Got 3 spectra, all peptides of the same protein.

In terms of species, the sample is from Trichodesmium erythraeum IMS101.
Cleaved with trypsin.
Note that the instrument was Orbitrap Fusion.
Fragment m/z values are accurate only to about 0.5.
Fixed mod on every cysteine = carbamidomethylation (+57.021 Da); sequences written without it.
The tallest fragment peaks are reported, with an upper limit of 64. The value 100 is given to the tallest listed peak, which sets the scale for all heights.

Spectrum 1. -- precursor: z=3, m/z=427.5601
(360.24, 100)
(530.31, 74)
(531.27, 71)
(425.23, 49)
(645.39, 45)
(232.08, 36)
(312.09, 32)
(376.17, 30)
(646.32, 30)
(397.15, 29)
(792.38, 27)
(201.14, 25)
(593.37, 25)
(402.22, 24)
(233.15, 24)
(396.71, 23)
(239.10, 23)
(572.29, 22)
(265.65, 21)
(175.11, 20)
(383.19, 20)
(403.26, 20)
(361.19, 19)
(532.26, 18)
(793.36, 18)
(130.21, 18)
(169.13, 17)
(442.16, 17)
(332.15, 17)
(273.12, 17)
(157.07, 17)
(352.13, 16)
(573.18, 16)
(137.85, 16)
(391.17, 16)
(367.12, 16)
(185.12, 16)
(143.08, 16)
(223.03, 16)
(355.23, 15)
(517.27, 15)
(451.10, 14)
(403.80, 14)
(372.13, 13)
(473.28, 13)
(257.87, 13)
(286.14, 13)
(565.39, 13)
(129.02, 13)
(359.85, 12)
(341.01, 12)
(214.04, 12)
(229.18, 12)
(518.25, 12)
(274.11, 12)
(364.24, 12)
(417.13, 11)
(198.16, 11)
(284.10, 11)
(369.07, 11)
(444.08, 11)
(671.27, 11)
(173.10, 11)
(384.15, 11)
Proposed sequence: M[Oxidation]LDLFDGIGRK
Posterior probability: 0.98
Competing matches: -
Labelled peaks: y3 360.24 | y5 530.31 | y6 645.39 | b3 or b6++ 376.17 | y7 792.38 | y7++ 396.71 | y5++ 265.65 | y3 13C 361.19 | y4 473.28 | y2-NH3 286.14

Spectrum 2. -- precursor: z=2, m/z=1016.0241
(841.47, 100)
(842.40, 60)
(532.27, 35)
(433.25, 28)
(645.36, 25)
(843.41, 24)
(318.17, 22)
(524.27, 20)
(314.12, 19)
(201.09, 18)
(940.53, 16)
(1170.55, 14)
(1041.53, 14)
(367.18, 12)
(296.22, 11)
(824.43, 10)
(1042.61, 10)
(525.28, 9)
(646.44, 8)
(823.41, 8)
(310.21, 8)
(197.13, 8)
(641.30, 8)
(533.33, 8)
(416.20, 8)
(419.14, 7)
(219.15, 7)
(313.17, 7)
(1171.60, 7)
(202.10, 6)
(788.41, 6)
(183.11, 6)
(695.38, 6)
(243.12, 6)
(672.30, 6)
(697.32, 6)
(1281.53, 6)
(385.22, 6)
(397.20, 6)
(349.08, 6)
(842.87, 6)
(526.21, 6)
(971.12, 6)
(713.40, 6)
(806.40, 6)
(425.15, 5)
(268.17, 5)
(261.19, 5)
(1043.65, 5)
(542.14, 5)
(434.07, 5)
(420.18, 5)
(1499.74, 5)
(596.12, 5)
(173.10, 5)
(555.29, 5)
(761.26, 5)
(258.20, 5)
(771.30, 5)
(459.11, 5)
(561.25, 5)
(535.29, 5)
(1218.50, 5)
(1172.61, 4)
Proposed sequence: EAIAFSNQETVPVIVDGNK
Posterior probability: 0.99
Competing matches: -
Labelled peaks: y8 841.47 | y8 13C 842.40 | y5 or b5 532.27 | y4 433.25 | y6 645.36 | y3 318.17 | b3 314.12 | b2 201.09 | y9 940.53 | y11 1170.55 | y10 1041.53 | b4-H2O 367.18 | b3-H2O 296.22 | y10 13C 1042.61 | y6 13C 646.44 | y8-H2O 823.41 | y12-H2O++ or y12-NH3++ 641.30 | y4-NH3 416.20 | y11 13C 1171.60 | b2-H2O 183.11 | y2-H2O 243.12 | b4 385.22 | y2 261.19 | y4 13C 434.07 | a2 173.10

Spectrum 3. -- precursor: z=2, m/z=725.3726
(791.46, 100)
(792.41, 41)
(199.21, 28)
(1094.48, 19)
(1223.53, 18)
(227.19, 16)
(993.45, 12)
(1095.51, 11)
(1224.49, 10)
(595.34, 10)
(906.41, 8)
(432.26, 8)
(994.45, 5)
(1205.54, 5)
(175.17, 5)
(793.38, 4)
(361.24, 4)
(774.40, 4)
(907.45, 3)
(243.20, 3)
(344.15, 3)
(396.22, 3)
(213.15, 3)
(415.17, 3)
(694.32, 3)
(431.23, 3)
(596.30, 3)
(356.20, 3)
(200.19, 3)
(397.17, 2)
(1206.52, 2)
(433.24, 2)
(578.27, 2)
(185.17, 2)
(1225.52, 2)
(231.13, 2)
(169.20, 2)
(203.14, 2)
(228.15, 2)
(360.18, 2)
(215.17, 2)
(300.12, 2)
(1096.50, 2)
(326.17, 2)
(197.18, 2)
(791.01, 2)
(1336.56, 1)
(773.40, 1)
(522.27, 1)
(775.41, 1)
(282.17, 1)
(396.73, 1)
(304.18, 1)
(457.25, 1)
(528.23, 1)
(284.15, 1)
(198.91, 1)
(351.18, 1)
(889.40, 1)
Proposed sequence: LLETSDPVYAWR
Posterior probability: 0.99
Competing matches: -
Labelled peaks: y6 791.46 | y6 13C 792.41 | a2 199.21 | y9 1094.48 | y10 1223.53 | b2 227.19 | y8 993.45 | y9 13C 1095.51 | y10 13C 1224.49 | y4 595.34 | y7 906.41 | y3 432.26 | y8 13C 994.45 | y10-H2O 1205.54 | y1 175.17 | y2 361.24 | y6-NH3 774.40 | y7 13C 907.45 | y2-NH3 344.15 | y6++ 396.22 | y3-NH3 415.17 | y5 694.32 | y4 13C 596.30 | b3 356.20 | y3 13C 433.24 | y4-NH3 578.27 | y6-NH3 13C 775.41

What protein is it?
Glutathione S-transferase-like (Tery_4017, Q10XI9).

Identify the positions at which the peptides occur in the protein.
EAIAFSNQETVPVIVDGNK (46-64), LLETSDPVYAWR (203-214), MLDLFDGIGRK (217-227).

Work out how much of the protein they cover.
Residue count: 42 covered of 232 total (18%).